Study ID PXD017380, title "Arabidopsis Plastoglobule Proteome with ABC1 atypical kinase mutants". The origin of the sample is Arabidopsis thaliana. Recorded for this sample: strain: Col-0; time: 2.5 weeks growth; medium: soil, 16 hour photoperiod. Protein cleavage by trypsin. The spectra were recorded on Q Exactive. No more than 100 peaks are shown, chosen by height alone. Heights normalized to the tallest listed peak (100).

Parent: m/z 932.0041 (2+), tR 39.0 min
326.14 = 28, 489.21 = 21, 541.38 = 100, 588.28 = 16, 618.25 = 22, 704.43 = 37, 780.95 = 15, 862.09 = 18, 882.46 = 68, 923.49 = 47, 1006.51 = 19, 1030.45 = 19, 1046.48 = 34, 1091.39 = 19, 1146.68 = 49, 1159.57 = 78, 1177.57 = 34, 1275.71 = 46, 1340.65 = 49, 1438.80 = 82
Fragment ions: y5 (541.38) | y6 +Y (704.43) | y10 (1146.68) | y11 +E (1275.71) | y12 +Y (1438.80) | y15++ +PNN (882.46) | b5 (588.28) | b9 (1046.48) | b10 +I (1159.57) | prec-NH3++ (923.49) | internal PNN (326.14) | internal PNNYE (618.25)
Proposed peptide: VPNNYETDLIYPIIAK - high
Chemical formula: C87H135N19O26; Cleavages seen: 7 of 15; Stretches of unproven order: P2-N4, T7-L9, P12-K16